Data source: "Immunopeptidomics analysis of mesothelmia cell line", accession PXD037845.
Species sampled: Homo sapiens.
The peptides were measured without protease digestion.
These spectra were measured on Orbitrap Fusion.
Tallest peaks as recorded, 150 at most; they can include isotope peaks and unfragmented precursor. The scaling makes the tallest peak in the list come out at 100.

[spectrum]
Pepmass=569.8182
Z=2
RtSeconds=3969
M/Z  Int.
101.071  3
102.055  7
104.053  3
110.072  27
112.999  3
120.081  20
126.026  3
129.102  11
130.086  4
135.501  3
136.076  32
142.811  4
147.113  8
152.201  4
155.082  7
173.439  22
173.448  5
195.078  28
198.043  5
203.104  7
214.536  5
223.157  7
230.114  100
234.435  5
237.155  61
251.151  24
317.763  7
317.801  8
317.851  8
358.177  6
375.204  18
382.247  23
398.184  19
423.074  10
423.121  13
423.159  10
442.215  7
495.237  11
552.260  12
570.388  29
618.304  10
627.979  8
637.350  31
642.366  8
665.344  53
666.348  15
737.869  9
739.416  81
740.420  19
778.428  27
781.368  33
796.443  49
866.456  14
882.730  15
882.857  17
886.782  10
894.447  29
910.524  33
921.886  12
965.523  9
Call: TQLGPPYHIL
Chance of being right: 99%
Modified residues: none; Formula: C54H83N13O14; Error: +3.2 ppm; Matched intensity: 39%; Protein: rRNA-processing protein FCF1 homolog (FCF1, Q9Y324); Measured neutral mass: 1137.622 Da
Ion assignments: b2 (230.11), y6 (739.42), y7 (796.44), immonium Y (136.08), b8 (894.45), immonium H (110.07), y3 (382.25), y6 iso1 (740.42), internal-PYH (398.18), a8 (866.46), internal-PPYH (495.24), y5 (642.37), internal-PPY (358.18), immonium Q (101.07)